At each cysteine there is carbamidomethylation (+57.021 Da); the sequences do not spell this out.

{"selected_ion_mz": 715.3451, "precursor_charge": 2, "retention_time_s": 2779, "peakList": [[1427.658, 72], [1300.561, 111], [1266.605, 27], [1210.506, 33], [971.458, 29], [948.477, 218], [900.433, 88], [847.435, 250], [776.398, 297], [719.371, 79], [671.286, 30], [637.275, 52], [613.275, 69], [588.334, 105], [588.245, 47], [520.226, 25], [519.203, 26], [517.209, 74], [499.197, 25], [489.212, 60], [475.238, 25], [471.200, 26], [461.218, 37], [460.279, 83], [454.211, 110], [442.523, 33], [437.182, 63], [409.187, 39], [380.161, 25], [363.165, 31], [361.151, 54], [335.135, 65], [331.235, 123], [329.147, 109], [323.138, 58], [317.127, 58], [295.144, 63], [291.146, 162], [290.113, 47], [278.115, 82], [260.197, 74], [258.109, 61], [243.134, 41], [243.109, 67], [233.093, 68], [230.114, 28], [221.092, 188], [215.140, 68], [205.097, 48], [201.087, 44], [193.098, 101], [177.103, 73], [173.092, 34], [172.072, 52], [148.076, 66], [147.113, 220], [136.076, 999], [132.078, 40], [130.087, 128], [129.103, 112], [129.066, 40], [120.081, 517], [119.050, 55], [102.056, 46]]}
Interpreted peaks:
| m/z | ion |
|---|---|
| 102.056 | imm(E) |
| 120.081 | imm(F) |
| 129.066 | int AG |
| 129.103 | y1-H2O |
| 130.087 | y1-NH3 |
| 136.076 | imm(Y) |
| 147.113 | y1 |
| 172.072 | int GGG |
| 173.092 | int TA |
| 177.103 | int GF-CO |
| 193.098 | a2 |
| 201.087 | int AE |
| 205.097 | int GF |
| 221.092 | b2 |
| 230.114 | int TAG |
| 258.109 | int GAE |
| 260.197 | y2 |
| 278.115 | b3 |
| 317.127 | b4-H2O |
| 329.147 | int GAEA |
| 331.235 | y3 |
| 335.135 | b4 |
| 361.151 | int TAGM |
| 363.165 | int GGFT |
| 460.279 | y4 |
| 588.334 | y6 |
| 719.371 | y7 |
| 776.398 | y8 |
| 847.435 | y9 |
| 948.477 | y10 |
| 1266.605 | y14 |
Match: YGGGFTAGMGAEAIK
Estimated confidence: secure
PTMs: none; Chemical formula: C63H96N16O20S; Monoisotopic mass: 1428.6708 Da; Bonds covered: 13 of 14; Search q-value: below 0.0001; Measured neutral mass: 1428.676 Da; Residues whose order the peaks leave open: G10-A11

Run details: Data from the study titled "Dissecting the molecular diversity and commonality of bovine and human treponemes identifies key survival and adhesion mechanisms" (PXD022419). Experimental condition: material: cell pellet. The digestion used trypsin. The mass spectrometer was Q Exactive.